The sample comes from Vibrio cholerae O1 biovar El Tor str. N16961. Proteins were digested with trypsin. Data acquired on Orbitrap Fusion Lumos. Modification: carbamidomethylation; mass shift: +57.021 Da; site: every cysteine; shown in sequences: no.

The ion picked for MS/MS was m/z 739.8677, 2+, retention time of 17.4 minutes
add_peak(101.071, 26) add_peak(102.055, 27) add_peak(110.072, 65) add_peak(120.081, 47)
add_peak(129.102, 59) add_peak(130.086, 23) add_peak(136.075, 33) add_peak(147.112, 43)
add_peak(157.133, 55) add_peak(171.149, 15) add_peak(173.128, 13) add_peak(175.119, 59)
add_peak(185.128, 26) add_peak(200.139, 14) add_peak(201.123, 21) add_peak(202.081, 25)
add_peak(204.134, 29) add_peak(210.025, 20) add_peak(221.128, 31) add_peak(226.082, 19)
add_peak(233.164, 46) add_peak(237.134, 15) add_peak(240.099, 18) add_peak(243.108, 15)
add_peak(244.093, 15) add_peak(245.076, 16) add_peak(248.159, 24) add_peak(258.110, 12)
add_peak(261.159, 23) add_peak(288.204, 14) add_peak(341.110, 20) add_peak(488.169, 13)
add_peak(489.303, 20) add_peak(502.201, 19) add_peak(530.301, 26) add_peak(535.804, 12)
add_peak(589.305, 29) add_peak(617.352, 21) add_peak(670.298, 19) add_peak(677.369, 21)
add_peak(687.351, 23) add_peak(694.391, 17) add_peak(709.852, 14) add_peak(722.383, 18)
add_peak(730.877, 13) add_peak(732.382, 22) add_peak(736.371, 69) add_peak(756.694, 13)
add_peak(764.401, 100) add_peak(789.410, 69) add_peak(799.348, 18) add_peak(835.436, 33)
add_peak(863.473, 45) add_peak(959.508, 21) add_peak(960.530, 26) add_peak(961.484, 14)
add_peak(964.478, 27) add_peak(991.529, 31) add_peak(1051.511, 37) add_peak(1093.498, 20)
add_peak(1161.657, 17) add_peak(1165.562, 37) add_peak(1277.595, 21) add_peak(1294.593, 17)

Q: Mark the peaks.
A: 175.119 y1 +R; 589.305 y6; 736.371 y7 +F; 835.436 y8 +V; 964.478 y9 +E; 1051.511 y10 +S; 1165.562 y11 +N; 1294.593 y12 +E; 185.128 b2 +AI; 157.133 a2; 101.071 imm(Q); 102.055 imm(E); 120.081 imm(F)

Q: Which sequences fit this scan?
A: AIENSEVFSAQAGR
Confidence: firm

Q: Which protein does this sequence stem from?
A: Transporter, AcrB/D/F family (VC_1757, Q9KR85), residues 766 to 779.

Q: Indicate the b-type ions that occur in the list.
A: b2.

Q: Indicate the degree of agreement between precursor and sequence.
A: Computed m/z 739.8653, giving +3.2 ppm error.